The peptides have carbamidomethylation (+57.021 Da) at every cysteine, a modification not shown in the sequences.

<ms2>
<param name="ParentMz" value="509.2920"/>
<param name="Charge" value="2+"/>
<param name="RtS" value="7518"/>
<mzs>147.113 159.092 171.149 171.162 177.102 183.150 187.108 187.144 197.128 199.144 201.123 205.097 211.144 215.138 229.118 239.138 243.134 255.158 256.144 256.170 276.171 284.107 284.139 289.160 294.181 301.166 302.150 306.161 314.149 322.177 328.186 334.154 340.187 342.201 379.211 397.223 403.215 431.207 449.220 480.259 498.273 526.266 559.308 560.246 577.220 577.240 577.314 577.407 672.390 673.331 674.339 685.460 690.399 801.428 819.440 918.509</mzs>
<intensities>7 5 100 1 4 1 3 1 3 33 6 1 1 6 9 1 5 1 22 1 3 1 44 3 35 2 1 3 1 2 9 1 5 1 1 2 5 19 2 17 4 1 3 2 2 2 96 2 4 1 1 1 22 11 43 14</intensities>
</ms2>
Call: VVELPWFK
Match confidence: very high, 99%
Also possible: n/a
Modifications: none
Elemental formula: C52H76N10O11
Calculated monoisotopic mass: 1016.5695 Da
Intensity explained: 91%
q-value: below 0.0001
From protein: 7-cyano-7-deazaguanine synthase (queC, Q6MKZ5)
Residues: 64-71
Taxon: Bdellovibrio bacteriovorus
Neutral mass: 1016.569 Da
Order not shown by the fragments: none
Annotated peaks: 147.113 [y1], 159.092 [immonium W], 171.149 [a2], 183.150 [internal LP-CO], 199.144 [b2], 201.123 [internal VE-CO], 211.144 [internal LP], 215.138 [internal EL-CO], 229.118 [internal VE], 243.134 [internal EL], 256.144 [internal PW-CO], 276.171 [y2-H2O], 284.139 [internal PW], 289.160 [y4 2+], 294.181 [y2], 306.161 [internal WF-CO], 322.177 [internal ELP-H2O], 328.186 [b3], 334.154 [internal WF], 340.187 [internal ELP], 342.201 [internal VEL], 397.223 [internal LPW], 431.207 [internal PWF], 480.259 [y3], 526.266 [internal ELPW], 577.314 [y4], 690.399 [y5], 801.428 [y6-H2O], 819.440 [y6], 918.509 [y7]

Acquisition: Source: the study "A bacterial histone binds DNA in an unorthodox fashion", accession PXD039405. Experimental condition: organism: Bdellovibrio bacteriovorus; material: cells; extract: whole cell extract; method: Q Exactive, HCD, 120 min gradient. Digestion enzyme: trypsin. Fragmentation type: HCD.